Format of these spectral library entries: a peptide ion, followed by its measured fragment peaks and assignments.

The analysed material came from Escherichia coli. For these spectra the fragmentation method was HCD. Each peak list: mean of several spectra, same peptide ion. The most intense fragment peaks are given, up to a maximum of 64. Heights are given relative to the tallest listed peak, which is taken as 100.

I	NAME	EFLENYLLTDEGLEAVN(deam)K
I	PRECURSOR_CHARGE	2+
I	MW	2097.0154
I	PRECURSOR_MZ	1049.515
101.071 : 9
102.055 : 16 [a1]
110.071 : 26
120.081 : 44 [Imm-F]
129.102 : 34 [y1-18]
130.086 : 16 [y1-17]
136.076 : 39 [Imm-Y]
143.118 : 14
147.113 : 28 [y1]
175.119 : 49
183.150 : 10
197.128 : 9 [internal LT-18]
199.072 : 14 [internal TD-18]
201.087 : 10 [internal EA]
201.124 : 13
215.139 : 19 [internal LT]
217.082 : 10 [internal TD]
226.083 : 10 [internal EN-18]
226.119 : 12
229.119 : 38
231.113 : 21
233.165 : 13 [internal FL-28]
243.134 : 48 [internal LE]
244.093 : 29 [internal EN]
244.129 : 16 [y2-18]
245.113 : 11 [y2-17]
249.124 : 100 [a2]
250.120 : 17 [internal NY-28]
259.109 : 19 [b2-18]
261.159 : 15 [internal FL]
262.140 : 80 [y2]
277.119 : 91 [b2]
278.115 : 23 [internal NY]
302.098 : 15 [internal DEG]
344.198 : 9
357.177 : 28 [internal LEN]
361.208 : 27 [y3]
371.194 : 13 [internal GLEA]
372.192 : 29 [b3-18]
389.146 : 11 [internal ENY-18]
390.202 : 28 [b3]
391.199 : 20 [internal NYL]
395.160 : 10
403.147 : 13 [internal TDEG]
407.156 : 24 [internal ENY]
432.246 : 36 [y4]
475.221 : 11
488.237 : 10 [y9^2+]
501.236 : 11 [b4-18]
519.244 : 10 [b4]
561.290 : 24 [y5]
588.276 : 10
615.269 : 13
616.266 : 15 [b5-17]
645.275 : 10
716.312 : 13
731.395 : 18 [y7]
778.342 : 20 [b6-18]
796.357 : 13 [b6]
860.440 : 15 [y8]
975.469 : 16 [y9]
1076.512 : 32 [y10]
1189.602 : 32 [y11]
1302.710 : 27
END
Probability correct: 0.99